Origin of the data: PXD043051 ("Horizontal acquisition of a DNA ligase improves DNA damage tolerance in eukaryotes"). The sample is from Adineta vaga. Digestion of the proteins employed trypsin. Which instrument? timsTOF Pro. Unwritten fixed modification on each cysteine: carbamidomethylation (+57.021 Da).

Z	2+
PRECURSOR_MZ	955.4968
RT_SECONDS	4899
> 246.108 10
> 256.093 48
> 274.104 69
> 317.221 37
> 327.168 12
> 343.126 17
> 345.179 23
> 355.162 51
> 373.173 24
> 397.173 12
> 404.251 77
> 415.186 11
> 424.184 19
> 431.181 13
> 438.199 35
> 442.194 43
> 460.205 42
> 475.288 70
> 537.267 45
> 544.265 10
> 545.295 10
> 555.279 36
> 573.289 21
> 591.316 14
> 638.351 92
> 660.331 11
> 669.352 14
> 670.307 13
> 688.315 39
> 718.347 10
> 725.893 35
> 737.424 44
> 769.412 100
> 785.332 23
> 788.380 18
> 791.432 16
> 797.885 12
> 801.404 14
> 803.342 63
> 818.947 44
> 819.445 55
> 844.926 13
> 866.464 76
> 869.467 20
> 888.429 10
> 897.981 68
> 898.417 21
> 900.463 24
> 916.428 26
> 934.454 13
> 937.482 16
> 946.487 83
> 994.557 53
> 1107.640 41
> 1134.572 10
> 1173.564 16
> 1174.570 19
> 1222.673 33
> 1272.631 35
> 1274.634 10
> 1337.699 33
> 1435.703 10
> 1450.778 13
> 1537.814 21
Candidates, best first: {"DGTVSLDDLKEVYASLGK": 0.99}
Calculated monoisotopic mass: 1908.9680 Da
Error: +5.8 ppm
Matched intensity: 85%
Bonds covered: 15 of 17
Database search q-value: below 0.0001
Annotation:
y3: 317.221
y4: 404.251
y5: 475.288
y6: 638.351
y7: 737.424
y8: 866.464
y9: 994.557
y10: 1107.640
y11: 1222.673
y12: 1337.699
y12 2+: 669.352
y13: 1450.778
y13 2+: 725.893
y14: 1537.814
y14 2+: 769.412
y15 2+: 818.947
y16 2+: 869.467
y17 2+: 897.981
b3: 274.104
b4: 373.173
b5: 460.205
b6: 573.289
b7: 688.315
b8: 803.342
b9: 916.428
b11: 1173.564
b12: 1272.631
b13: 1435.703
b13 2+: 718.347
b3-H2O: 256.093
b4-H2O: 355.162
b5-H2O: 442.194
b6-H2O: 555.279
b7-H2O: 670.307
b8-H2O: 785.332
b9-H2O: 898.417
b15-H2O 2+: 788.380
b16-H2O 2+: 844.926
a3: 246.108
a4: 345.179
a6: 545.295
a9: 888.429
parent-H2O 2+: 946.487
SLDD internal: 431.181
y15 2+ 13C: 819.445
b11 13C: 1174.570